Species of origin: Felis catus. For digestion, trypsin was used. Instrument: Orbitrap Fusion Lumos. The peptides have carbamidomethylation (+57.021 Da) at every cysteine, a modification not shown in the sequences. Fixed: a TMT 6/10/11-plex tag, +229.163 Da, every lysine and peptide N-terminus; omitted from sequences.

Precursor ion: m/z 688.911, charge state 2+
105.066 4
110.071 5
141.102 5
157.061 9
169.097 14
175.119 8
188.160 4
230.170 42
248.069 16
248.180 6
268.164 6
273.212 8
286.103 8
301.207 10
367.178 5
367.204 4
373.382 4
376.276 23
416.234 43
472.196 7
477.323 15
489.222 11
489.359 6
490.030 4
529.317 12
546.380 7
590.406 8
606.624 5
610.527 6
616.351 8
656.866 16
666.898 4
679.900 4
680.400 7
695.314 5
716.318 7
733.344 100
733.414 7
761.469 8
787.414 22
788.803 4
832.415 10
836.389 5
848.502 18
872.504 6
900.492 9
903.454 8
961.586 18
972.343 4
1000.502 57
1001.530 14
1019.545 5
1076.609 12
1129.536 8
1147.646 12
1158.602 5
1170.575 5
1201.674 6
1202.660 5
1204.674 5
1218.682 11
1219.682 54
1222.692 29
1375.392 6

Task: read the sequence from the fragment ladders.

Precursor m/z 688.911, charge 2+, neutral mass 1375.807 Da.

The y-ion series, read from the C-terminus, with a start of 19.018 (water plus a proton):
y1 376.276: +357.258 = K(+229.16)
y2 477.323: +101.047 = T
y3 590.406: +113.083 = L/I
y5 761.469: +171.063 = a gap that could be G + N
y6 848.502: +87.033 = S
y7 961.586: +113.084 = L/I
y8 1076.609: +115.023 = D
From the end of the y ladder to the whole peptide (MH+): 300.21 = A with the terminal +229.16

Stepping through the b ions from the N-terminus, beginning from a proton (1.007):
b1 301.207: +300.200 = A with the terminal +229.16
b2 416.234: +115.027 = D
b3 529.317: +113.083 = L/I
b4 616.351: +87.034 = S
b6 787.414: +171.063 = a gap that could be G + N
b7 900.492: +113.078 = L/I
Subtracting water and the last b ion from MH+: 458.31 = a gap that could be K(+229.16) + T

So far the sequence reads ADLS(171.063 Da)LTK, with masses in place of the unread parts. Any L could be I.

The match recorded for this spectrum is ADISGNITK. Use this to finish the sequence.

GN weighs 171.064, for the gap of 171.063.
Peptide mass: 1375.808 Da (calculated).

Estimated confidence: 0.99
Ion assignments: [(376.28, "y1"), (477.32, "y2"), (590.41, "y3"), (761.47, "y5"), (848.50, "y6"), (961.59, "y7"), (1076.61, "y8"), (301.21, "b1"), (416.23, "b2"), (529.32, "b3"), (616.35, "b4"), (787.41, "b6"), (900.49, "b7"), (273.21, "a1"), (872.50, "a7"), (679.90, "precursor-H2O 2+"), (680.40, "precursor-NH3 2+"), (230.17, "tag ion")]